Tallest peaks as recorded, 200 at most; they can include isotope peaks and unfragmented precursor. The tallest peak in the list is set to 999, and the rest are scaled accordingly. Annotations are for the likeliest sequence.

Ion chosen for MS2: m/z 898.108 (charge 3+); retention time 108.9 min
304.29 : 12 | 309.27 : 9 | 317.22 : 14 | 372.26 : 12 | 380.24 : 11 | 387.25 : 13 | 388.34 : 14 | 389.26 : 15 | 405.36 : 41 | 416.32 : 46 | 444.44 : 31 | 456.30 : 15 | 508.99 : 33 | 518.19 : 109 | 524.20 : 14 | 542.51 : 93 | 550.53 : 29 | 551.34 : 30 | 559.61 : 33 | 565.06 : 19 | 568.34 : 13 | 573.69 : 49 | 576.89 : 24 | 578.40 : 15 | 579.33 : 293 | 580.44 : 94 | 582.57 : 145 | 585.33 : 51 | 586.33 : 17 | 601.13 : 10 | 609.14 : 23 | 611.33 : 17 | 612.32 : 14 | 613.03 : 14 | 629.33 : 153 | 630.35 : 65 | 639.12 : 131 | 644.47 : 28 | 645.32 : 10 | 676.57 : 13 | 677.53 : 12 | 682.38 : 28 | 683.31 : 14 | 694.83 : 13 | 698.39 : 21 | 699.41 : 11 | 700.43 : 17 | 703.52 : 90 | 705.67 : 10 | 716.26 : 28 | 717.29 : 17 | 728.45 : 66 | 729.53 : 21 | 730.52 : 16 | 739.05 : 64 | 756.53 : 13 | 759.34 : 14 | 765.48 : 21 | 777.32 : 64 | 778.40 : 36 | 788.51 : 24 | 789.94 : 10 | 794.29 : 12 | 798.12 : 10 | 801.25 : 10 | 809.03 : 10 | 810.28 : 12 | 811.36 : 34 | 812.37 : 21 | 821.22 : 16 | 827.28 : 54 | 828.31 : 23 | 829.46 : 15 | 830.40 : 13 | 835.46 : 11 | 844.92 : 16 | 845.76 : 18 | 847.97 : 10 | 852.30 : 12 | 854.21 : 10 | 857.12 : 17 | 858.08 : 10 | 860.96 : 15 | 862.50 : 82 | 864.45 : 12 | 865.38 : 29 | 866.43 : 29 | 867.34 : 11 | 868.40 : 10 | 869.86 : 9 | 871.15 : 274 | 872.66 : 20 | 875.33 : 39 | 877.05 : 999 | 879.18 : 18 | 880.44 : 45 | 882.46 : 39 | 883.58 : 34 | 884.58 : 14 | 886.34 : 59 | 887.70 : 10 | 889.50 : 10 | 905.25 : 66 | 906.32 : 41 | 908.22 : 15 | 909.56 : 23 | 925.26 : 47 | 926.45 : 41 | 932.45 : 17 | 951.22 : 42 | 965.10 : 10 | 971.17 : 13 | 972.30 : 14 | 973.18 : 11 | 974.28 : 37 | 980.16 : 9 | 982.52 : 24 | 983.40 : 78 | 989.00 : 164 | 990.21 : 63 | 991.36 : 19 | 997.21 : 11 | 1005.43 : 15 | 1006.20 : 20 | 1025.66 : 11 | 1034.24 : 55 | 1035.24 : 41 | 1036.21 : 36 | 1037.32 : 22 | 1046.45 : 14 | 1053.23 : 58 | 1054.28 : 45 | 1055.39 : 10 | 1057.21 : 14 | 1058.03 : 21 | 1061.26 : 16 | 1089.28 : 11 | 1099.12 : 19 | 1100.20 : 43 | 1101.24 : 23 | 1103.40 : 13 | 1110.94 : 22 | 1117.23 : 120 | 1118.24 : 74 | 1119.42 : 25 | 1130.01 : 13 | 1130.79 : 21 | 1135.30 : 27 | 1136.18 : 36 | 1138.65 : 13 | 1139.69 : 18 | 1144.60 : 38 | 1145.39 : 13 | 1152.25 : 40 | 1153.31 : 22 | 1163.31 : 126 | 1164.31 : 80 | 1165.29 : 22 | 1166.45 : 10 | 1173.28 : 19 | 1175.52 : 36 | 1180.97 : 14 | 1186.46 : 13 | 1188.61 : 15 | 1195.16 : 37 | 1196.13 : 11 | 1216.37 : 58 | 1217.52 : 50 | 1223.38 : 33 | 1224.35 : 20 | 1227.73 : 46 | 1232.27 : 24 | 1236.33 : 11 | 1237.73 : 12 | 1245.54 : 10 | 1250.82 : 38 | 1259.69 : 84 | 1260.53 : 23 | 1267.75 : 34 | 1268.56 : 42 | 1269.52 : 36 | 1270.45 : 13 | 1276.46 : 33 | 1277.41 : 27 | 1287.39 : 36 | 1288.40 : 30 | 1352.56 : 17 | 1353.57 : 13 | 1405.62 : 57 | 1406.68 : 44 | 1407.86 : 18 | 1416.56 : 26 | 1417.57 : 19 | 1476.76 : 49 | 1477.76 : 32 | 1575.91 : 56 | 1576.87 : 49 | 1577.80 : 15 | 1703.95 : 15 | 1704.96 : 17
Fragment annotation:
629.33,y5
875.33,y7
1117.23,y9
1216.37,y10
1287.39,y11
1416.56,y12
765.48,y13++
416.32,b2
579.33,b3
777.32,b5
905.25,b6
518.19,b7++
1163.31,b8
582.57,b8++
1276.46,b9
1405.62,b10
703.52,b10++
1476.76,b11
1144.60,b18++
1195.16,b19++
1259.69,b20++
639.12,b9++ or y16+++
580.44,b3 isotope
630.35,y5 isotope
778.40,b5 isotope
906.32,b6 isotope
1118.24,y9 isotope
1164.31,b8 isotope
1217.52,y10 isotope
1277.41,b9 isotope
1288.40,y11 isotope
1406.68,b10 isotope
1417.57,y12 isotope
1477.76,b11 isotope
Ranking:
1. (tmt)-SVYPTQEELEAVQNM(ox)VSHTER | confident
Monoisotopic mass: 2691.3013 Da; Explained intensity: 32%; Bonds covered: 15 of 20; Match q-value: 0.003; From protein: Interleukin enhancer-binding factor 3 (ILF3, Q12906); Position in protein: 20-40; Taxon: Homo sapiens; Precursor neutral mass: 2691.302 Da; Peptide ends: one end was not made by the enzyme; Order taken from the database: S1-V2, P4-T5, Q13-N14, M15-V16, S17-H18

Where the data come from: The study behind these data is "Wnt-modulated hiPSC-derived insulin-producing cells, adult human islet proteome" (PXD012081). Organism: Homo sapiens. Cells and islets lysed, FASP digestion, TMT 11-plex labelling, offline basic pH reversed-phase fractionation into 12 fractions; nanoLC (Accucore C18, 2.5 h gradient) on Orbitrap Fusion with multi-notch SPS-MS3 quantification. Sample conditions: run type: fraction series; material: hiPSC-derived pancreatic endocrine cells and adult pancreatic islets (mixed in TMT pool); extract: basic pH reversed-phase peptide fraction. The proteins had been digested by trypsin. Acquisition details: instrument Orbitrap Fusion, fragmentation CID. Fragments were measured at unit resolution, so match them within 0.5 m/z.